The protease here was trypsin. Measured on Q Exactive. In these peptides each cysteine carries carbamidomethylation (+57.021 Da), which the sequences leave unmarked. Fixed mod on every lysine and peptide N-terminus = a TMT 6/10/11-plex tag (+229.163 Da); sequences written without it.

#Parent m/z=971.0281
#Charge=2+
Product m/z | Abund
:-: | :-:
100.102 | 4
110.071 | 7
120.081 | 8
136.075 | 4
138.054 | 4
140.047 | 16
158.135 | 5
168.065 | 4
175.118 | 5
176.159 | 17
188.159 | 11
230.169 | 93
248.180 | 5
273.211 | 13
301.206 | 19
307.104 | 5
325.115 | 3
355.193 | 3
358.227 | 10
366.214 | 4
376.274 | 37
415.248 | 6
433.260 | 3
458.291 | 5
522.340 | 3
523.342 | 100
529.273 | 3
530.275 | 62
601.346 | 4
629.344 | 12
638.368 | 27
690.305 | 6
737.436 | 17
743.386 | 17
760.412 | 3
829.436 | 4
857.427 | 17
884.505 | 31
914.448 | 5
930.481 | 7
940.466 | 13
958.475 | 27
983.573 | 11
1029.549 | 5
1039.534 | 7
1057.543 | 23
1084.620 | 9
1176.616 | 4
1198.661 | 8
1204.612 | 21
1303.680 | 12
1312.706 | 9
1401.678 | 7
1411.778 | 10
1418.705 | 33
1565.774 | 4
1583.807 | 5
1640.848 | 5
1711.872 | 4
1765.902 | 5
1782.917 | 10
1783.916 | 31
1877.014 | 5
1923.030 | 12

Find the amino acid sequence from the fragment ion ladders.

A precursor at m/z 971.0281 with charge 2+ means a neutral mass of 1940.042 Da.

y-ion series, C-terminus onward, starting at 19.018 (water plus a proton):
y1 376.274: +357.256 = K(+229.16)
y2 523.342: +147.068 = F
y3 638.368: +115.026 = D
y4 737.436: +99.068 = V
y5 884.505: +147.069 = F
y6 983.573: +99.068 = V
y7 1084.620: +101.047 = T
y8 1198.661: +114.041 = N
y9 1312.706: +114.045 = N
y10 1411.778: +99.072 = V
y12 1583.807: +172.029 = possibly D + G (order not shown)
y13 1640.848: +57.041 = G
MH+ - last y ion: 300.20 = A with the terminal +229.16

In the b series, reading runs from the N-terminus and begins at a proton (1.007):
b1 301.206: +300.199 = A with the terminal +229.16
b2 358.227: +57.021 = G
b3 415.248: +57.021 = G
b4 530.275: +115.027 = D
b5 629.344: +99.069 = V
b6 743.386: +114.042 = N
b7 857.427: +114.041 = N
b8 958.475: +101.048 = T
b9 1057.543: +99.068 = V
b10 1204.612: +147.069 = F
b11 1303.680: +99.068 = V
b12 1418.705: +115.025 = D
b13 1565.774: +147.069 = F
Last b ion to MH+ minus water: 357.26 = K(+229.16)

The matching sequence is AGGDVNNTVFVDFK, which has a calculated mass of 1940.041 Da.

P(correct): 0.99
Fragment annotation: 376.274 [y1], 523.342 [y2], 638.368 [y3], 737.436 [y4], 884.505 [y5], 983.573 [y6], 1084.620 [y7], 1198.661 [y8], 1312.706 [y9], 1411.778 [y10], 1583.807 [y12], 1640.848 [y13], 301.206 [b1], 358.227 [b2], 415.248 [b3], 530.275 [b4], 629.344 [b5], 743.386 [b6], 857.427 [b7], 958.475 [b8], 1057.543 [b9], 1204.612 [b10], 1303.680 [b11], 1418.705 [b12], 1565.774 [b13], 940.466 [b8-H2O], 1039.534 [b9-H2O], 1401.678 [b12-NH3], 273.211 [a1], 601.346 [a5], 829.436 [a7], 930.481 [a8], 1029.549 [a9], 1176.616 [a10], 120.081 [immonium F], 230.169 [tag ion]